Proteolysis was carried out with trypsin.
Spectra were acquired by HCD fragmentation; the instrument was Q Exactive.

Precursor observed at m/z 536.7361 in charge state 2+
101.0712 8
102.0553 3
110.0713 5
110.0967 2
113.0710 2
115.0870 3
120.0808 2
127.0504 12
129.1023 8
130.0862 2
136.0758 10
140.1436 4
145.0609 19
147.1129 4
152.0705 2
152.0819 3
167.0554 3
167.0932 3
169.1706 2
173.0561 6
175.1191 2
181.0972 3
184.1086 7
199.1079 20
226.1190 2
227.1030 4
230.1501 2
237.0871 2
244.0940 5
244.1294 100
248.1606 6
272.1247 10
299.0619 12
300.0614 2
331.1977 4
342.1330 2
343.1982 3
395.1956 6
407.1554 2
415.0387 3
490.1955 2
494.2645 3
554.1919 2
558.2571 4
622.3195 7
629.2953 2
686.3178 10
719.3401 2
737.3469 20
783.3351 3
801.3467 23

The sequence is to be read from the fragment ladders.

The precursor ion (m/z 536.7361, charge 2+) has a neutral mass of 1071.458 Da.

Here is the y series, read from the C-terminus and starting from water plus a proton (19.018):
y1 147.1129: +128.0951 = K
y2 248.1606: +101.0477 = T
y3 395.1956: +147.0350 = M(+15.99)
y4 558.2571: +163.0615 = Y
y5 629.2953: +71.0382 = A
y6 686.3178: +57.0225 = G
y7 801.3467: +115.0289 = D
Step from the last y ion to MH+: 271.12 = a gap that may be D + R (this step gives no order)

The b ladder begins at 1.007 (a proton) and is read from the N-terminus:
b1 173.0561: +172.0488 = D with the terminal +57.02
b2 272.1247: +99.0686 = V

So the match is (cam)-DVDGAYM(ox)TK, and its mass works out to 1071.454 Da.

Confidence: high
Peak annotations:
m/z 129.10: y1-H2O
m/z 130.09: y1-NH3
m/z 136.08: imm Y
m/z 145.06: a1
m/z 147.11: y1
m/z 173.06: b1
m/z 230.15: y2-H2O
m/z 244.09: internal DGA
m/z 244.13: a2
m/z 248.16: y2
m/z 272.12: b2
m/z 331.20: y3-CH4SO
m/z 395.20: y3
m/z 407.16: internal DGAY
m/z 494.26: y4-CH4SO
m/z 558.26: y4
m/z 622.32: y6-CH4SO
m/z 629.30: y5
m/z 686.32: y6
m/z 737.35: y7-CH4SO
m/z 783.34: y7-H2O
m/z 801.35: y7